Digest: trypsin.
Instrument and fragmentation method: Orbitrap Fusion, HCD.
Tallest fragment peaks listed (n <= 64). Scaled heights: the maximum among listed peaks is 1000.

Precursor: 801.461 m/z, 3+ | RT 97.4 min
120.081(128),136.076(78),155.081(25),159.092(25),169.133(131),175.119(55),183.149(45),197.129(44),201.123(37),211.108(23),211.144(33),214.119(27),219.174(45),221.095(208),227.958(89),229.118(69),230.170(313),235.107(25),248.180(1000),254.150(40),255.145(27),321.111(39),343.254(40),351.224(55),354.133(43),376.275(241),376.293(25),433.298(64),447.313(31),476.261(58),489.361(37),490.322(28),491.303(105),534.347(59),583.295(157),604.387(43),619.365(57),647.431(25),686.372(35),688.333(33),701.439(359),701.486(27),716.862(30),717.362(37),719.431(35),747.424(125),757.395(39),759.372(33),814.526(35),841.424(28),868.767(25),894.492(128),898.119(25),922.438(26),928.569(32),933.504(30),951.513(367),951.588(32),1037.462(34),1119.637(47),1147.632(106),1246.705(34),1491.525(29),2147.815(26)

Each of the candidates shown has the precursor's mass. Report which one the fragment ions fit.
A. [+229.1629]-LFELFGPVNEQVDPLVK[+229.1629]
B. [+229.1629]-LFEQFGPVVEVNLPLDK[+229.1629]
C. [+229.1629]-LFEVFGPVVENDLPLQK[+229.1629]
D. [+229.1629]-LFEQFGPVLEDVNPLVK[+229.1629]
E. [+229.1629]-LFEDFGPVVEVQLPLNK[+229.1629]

The answer is B, [+229.1629]-LFEQFGPVVEVNLPLDK[+229.1629]. Matching b and y ions: 5 for A, 15 for B, 4 for C, 8 for D and 4 for E.

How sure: firm
Peaks accounted for: 120.081 -> imm F, 230.170 -> whole tag, 254.150 -> internal GPV, 343.254 -> b1, 351.224 -> y4++, 376.275 -> y1, 490.322 -> b2, 491.303 -> y2, 604.387 -> y3, 619.365 -> b3, 701.439 -> y4, 719.431 -> a4, 747.424 -> b4, 814.526 -> y5, 894.492 -> b5, 928.569 -> y6, 933.504 -> b6-H2O, 951.513 -> b6, 1119.637 -> a8, 1147.632 -> b8, 1246.705 -> b9